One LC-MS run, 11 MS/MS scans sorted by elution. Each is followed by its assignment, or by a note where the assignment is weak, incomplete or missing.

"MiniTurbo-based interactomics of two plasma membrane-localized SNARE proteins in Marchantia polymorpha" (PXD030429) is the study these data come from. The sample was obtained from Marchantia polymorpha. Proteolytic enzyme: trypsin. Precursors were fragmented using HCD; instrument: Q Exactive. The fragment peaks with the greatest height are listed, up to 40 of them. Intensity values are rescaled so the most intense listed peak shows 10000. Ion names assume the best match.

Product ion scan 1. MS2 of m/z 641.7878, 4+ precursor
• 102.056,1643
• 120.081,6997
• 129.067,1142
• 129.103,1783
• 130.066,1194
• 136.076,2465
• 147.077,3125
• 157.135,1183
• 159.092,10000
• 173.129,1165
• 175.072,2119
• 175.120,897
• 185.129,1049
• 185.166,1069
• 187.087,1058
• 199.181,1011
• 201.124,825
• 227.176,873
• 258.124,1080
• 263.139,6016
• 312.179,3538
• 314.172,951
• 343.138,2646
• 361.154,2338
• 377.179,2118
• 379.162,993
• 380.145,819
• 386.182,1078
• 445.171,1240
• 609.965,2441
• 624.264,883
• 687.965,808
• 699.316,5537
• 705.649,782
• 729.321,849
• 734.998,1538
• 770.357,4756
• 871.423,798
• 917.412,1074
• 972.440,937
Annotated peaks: 102.056: imm(E), 120.081: imm(F), 129.067: internal AG, 147.077: a2+, 159.092: imm(W), 175.072: b2+, 175.120: y1+, 258.124: internal WA, 312.179: y2+, 343.138: b3-H2O+, 361.154: b3+, 699.316: y6+, 734.998: y20+++, 770.357: y7+
Peptide candidates:
1. SSWAASERLENGDENFAGSQDHR with an M+1 precursor - 0.85

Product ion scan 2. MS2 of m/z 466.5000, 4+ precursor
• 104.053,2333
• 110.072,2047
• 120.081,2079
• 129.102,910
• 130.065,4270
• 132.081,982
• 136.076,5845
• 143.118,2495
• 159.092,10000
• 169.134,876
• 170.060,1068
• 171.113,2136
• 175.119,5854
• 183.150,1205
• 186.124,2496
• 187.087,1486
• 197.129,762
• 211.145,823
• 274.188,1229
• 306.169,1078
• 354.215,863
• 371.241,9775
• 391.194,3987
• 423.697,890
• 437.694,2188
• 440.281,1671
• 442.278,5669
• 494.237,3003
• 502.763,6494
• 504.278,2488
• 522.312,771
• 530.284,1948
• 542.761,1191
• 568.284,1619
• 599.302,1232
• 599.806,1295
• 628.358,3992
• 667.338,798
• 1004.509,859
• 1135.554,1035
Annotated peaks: 104.053: imm(M), 110.072: imm(H), 143.118: a2+, 159.092: imm(W), 169.134: internal PV-CO, 171.113: b2+, 175.119: y1+, 186.124: y3++, 197.129: internal PV, 274.188: y2+, 306.169: y5-NH3++, 354.215: y3-NH3+, 371.241: y3+, 442.278: y4+, 502.763: b10++, 568.284: b11++, 628.358: y5+, 1004.509: b10+, 1135.554: b11+
Peptide candidates:
1. VADKPHVAEGMVWAPVR with an M+1 precursor - 0.99

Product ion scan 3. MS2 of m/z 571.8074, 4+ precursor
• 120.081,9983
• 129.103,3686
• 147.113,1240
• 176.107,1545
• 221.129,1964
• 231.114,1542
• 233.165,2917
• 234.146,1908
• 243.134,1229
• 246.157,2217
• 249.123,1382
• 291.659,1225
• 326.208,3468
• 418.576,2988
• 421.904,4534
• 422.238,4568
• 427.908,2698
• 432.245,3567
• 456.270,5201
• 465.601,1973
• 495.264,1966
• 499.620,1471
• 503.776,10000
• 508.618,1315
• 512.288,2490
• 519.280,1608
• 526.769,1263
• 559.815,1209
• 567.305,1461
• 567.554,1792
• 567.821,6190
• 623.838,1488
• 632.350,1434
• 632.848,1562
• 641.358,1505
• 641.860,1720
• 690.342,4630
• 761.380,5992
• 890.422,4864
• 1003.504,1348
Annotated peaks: 120.081: imm(F), 129.103: y1-H2O+, 147.113: y1+, 234.146: y2+, 243.134: internal EI, 291.659: b4++, 427.908: b10+++, 432.245: y4+, 465.601: b11+++, 495.264: b8-NH3++, 503.776: b8++, 508.618: b12+++, 519.280: y5+, 567.305: prec-H2O++++, 567.554: prec-NH3++++, 567.821: b9++, 632.350: b10-H2O++, 632.848: b10-NH3++, 641.358: b10++, 641.860: b10++ 13C, 690.342: y7+, 761.380: y8+, 890.422: y9+, 1003.504: y10+
Peptide candidates:
1. [Carbamyl]-RRPEIPVDKFIEAGNSPTSK - 0.80

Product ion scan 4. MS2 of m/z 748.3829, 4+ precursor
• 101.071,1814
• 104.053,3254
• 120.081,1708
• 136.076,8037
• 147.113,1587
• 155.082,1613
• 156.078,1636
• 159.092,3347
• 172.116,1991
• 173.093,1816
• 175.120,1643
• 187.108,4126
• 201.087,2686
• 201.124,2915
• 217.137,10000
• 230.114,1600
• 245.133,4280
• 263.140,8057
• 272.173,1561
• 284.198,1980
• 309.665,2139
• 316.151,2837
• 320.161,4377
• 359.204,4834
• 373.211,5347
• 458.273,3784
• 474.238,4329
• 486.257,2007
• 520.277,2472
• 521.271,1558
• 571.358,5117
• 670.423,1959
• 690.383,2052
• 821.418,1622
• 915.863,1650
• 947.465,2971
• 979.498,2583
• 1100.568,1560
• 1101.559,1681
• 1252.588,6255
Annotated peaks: 101.071: a1+, 104.053: imm(M), 175.120: y1+, 230.114: b2+, 272.173: y2+, 359.204: y3+, 458.273: y4+, 521.271: b5+, 571.358: y5+, 670.423: y6+, 821.418: y17-H2O++
Peptide candidates:
1. QTPPPPPISTGQEAGTATTGPSDMVIVSPR with an M+1 precursor - 0.90

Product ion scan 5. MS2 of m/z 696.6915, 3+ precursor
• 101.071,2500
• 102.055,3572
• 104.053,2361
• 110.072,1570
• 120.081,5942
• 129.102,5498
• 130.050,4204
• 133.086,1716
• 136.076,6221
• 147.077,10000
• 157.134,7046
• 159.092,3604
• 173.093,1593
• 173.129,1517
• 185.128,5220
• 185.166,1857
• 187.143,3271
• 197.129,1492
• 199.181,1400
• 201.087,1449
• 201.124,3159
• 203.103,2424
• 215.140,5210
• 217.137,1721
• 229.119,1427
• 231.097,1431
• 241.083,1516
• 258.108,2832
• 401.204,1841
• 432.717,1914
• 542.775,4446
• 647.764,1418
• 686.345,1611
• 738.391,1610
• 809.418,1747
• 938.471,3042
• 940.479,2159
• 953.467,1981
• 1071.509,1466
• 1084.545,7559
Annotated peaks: 101.071: imm(Q), 102.055: imm(E), 120.081: imm(F), 130.050: y1-NH3+, 147.077: y1+, 157.134: a2+, 185.128: b2+, 258.108: y2-H2O+, 542.775: y10++, 1084.545: y10+
Peptide candidates:
1. AILSEFTEIPAENRVAAEQ - 0.60

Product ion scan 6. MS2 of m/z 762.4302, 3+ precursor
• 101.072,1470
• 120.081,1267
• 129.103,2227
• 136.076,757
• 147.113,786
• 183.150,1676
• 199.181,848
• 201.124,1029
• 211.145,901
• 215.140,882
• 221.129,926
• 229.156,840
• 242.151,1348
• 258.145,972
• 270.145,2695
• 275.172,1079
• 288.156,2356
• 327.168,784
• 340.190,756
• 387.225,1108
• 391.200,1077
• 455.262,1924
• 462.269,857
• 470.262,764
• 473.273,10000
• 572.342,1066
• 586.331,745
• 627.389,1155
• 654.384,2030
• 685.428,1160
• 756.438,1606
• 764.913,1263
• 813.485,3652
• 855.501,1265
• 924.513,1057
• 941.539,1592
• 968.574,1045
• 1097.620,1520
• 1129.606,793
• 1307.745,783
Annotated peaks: 101.072: imm(Q), 129.103: y1-H2O+, 147.113: y1+, 201.124: internal SL, 215.140: internal TL, 242.151: internal LQ, 258.145: y2-NH3+, 270.145: b3-H2O+, 275.172: y2+, 288.156: b3+, 327.168: internal PTQ, 387.225: b4+, 455.262: y4-H2O+, 462.269: y9-H2O++, 470.262: b5-H2O+, 473.273: y4+, 572.342: y5+, 685.428: y6+, 764.913: b15++, 813.485: y8+, 924.513: y9-NH3+, 941.539: y9+, 1129.606: b11+
Peptide candidates:
1. SSLVTVGKEVETLQGALVPTQK with an M+1 precursor - 0.99

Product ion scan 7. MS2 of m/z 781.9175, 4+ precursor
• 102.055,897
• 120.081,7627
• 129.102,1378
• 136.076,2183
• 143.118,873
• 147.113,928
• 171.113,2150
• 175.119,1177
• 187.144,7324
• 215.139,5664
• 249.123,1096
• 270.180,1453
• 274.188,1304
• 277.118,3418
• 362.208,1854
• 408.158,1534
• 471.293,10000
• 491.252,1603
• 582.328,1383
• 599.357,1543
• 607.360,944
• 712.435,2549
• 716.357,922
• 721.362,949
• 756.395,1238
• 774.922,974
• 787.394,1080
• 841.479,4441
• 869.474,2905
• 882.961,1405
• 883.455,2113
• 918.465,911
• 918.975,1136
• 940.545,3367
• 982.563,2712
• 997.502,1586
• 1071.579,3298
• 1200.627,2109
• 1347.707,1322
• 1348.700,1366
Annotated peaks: 102.055: imm(E), 120.081: imm(F), 136.076: imm(Y), 175.119: y1+, 274.188: y2+, 362.208: internal YVV, 607.360: y5+, 756.395: b6+, 774.922: y13++, 841.479: a7+, 869.474: b7+, 882.961: y15++, 883.455: y15++ 13C, 918.465: y16++, 918.975: y16++ 13C, 982.563: b8+, 997.502: y18++
Peptide candidates:
1. LVEREELLFGTASEVELDKEEVAYVVR with an M+2 precursor - 0.90

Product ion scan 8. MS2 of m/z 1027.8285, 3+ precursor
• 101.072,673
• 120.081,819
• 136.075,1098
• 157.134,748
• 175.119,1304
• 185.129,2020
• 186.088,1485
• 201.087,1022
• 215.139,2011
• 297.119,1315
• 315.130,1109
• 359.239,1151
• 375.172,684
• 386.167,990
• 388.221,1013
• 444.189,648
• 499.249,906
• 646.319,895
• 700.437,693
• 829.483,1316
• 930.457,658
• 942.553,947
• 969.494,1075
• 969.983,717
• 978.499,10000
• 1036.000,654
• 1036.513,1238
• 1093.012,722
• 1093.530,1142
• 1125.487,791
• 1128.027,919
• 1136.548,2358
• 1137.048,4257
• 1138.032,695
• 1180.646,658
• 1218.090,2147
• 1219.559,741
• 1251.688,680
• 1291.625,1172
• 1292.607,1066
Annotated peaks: 101.072: imm(Q), 120.081: imm(F), 136.075: imm(Y), 157.134: a2+, 175.119: y1+, 185.129: b2+, 186.088: internal GQ, 201.087: internal AE, 297.119: internal EGQ-H2O, 315.130: internal EGQ, 359.239: y3+, 386.167: internal AEGQ, 499.249: b5+, 646.319: b6+, 700.437: y6+, 829.483: y7+, 942.553: y8+, 969.494: y19-H2O++, 969.983: y19-NH3++, 978.499: y19++, 1036.000: y20++, 1093.012: y21++, 1125.487: b10+, 1128.027: y22-NH3++, 1136.548: y22++, 1137.048: y22++ 13C, 1180.646: y10+, 1218.090: y23++, 1251.688: y11+, 1291.625: y24++
Peptide candidates:
1. IAEGQFYSNDPGSSSTGMATHIEEVIALR with an M+1 precursor - 0.99

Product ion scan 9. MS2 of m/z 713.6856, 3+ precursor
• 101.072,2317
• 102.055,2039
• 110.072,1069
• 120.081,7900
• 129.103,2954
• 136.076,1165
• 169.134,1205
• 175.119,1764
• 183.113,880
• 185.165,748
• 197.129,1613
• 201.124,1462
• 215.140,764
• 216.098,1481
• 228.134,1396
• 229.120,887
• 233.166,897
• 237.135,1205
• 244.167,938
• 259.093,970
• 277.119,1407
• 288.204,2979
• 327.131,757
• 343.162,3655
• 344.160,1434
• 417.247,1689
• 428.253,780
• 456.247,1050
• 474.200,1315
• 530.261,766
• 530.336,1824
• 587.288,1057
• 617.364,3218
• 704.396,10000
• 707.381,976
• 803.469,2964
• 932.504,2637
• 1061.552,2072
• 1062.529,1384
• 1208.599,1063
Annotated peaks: 101.072: imm(Q), 102.055: imm(E), 120.081: imm(F), 175.119: y1+, 183.113: internal SI-H2O, 201.124: internal SI, 216.098: internal SQ, 228.134: b2+, 229.120: internal DL, 259.093: internal EE, 277.119: internal FE, 288.204: y2+, 343.162: b3+, 344.160: internal SQQ, 417.247: y3+, 428.253: a4+, 456.247: b4+, 474.200: internal NDLM, 530.336: y4+, 587.288: b5+, 617.364: y5+, 704.396: y6+, 803.469: y7+, 932.504: y8+, 1061.552: y9+
Peptide candidates:
1. LNDLMSQQFEEVSSIEIR with an M+1 precursor - 0.95

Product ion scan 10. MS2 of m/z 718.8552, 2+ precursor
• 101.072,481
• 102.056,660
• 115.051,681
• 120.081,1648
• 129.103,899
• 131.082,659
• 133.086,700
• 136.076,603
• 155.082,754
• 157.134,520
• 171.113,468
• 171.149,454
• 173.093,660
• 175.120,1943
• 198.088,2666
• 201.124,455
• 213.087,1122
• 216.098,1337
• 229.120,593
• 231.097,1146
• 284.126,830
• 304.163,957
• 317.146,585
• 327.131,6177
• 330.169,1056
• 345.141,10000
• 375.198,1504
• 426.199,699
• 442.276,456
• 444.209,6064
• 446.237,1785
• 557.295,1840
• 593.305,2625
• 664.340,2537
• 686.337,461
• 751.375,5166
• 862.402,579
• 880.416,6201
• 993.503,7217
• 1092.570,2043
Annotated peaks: 102.056: imm(E), 115.051: b1+, 120.081: imm(F), 175.120: y1+, 198.088: b2-H2O+, 201.124: internal EV-CO, 213.087: internal TE-H2O, 216.098: b2+, 229.120: internal EV, 231.097: internal TE, 304.163: y2+, 317.146: a3+, 327.131: b3-H2O+, 330.169: internal TEV, 345.141: b3+, 375.198: y3+, 426.199: b4-H2O+, 444.209: b4+, 446.237: y4+, 557.295: b5+, 593.305: y5+, 664.340: y6+, 686.337: b6+, 751.375: y7+, 862.402: y8-H2O+, 880.416: y8+, 993.503: y9+, 1092.570: y10+
Peptide candidates:
1. [Carbamyl]-ATEVLESAFAAER - 0.85

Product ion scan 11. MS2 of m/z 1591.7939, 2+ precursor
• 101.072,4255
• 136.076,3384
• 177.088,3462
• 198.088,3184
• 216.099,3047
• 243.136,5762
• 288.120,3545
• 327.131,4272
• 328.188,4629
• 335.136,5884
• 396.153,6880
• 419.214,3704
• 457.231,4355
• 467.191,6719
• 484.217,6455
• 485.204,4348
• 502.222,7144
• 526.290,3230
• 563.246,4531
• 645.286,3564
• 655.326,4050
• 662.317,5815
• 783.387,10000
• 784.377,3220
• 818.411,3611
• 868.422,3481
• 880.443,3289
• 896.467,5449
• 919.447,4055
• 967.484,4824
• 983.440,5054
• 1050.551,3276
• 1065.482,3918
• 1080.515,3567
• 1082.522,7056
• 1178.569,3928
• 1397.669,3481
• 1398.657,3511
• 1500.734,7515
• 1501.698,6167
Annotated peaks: 101.072: a1+, 136.076: imm(Y), 177.088: y2+, 198.088: b2-H2O+, 216.099: b2+, 288.120: y3-H2O+, 327.131: b3-NH3+, 328.188: internal LDV, 335.136: internal NGY, 419.214: y4+, 457.231: internal DVLE, 484.217: b5-H2O+, 485.204: b5-NH3+, 502.222: b5+, 526.290: internal PLSVE, 655.326: internal PLSVEE, 880.443: b9-H2O+, 1080.515: y10+, 1397.669: b13+, 1500.734: y14+
Peptide candidates:
1. QSQSAPLSVEEQIATIYTGVNGYLDVLETG - 0.60